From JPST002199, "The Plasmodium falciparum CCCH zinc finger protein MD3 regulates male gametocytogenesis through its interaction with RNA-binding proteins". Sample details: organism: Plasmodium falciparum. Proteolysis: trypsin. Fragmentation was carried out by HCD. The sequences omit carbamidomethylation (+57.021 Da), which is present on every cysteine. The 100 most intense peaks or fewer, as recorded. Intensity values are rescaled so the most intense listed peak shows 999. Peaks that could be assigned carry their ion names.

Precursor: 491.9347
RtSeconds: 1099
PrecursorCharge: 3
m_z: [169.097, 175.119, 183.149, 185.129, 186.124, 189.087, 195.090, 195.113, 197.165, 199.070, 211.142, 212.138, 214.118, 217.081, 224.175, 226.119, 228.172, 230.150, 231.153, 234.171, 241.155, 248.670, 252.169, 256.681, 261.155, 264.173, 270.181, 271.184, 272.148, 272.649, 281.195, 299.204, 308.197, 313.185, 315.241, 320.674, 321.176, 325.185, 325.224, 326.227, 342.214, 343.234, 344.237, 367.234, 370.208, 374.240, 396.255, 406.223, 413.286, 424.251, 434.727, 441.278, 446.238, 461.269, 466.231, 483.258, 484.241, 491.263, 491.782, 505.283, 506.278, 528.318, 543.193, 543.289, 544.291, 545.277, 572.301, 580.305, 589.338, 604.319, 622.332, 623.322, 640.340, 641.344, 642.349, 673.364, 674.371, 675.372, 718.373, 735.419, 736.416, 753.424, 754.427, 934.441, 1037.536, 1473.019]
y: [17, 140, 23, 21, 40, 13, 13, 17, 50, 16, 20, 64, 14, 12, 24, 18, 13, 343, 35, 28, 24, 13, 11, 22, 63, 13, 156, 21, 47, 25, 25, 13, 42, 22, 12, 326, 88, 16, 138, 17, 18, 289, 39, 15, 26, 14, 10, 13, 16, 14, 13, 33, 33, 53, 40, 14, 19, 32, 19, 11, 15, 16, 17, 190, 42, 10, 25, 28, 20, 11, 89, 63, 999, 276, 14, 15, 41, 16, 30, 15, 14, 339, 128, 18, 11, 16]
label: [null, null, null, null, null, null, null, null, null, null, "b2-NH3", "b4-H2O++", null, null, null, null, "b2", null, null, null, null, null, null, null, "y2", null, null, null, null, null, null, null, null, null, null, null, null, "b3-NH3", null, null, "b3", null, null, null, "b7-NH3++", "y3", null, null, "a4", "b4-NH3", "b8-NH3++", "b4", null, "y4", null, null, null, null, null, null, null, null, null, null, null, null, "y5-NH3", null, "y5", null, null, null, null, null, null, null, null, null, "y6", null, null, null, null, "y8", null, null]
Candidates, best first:
1. VKNVVSEEQSINK (prob. 0.90)
Molecular formula: C62H108N18O23; Explained intensity: 9%; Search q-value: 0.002
Likely co-fragmented peptide: TKLPPGVDR, charge 2, m/z 491.79; its peaks: y1 175.119, b2 230.150, b3 343.234, y4 446.238, y5 543.289, y6 640.340, y7 753.424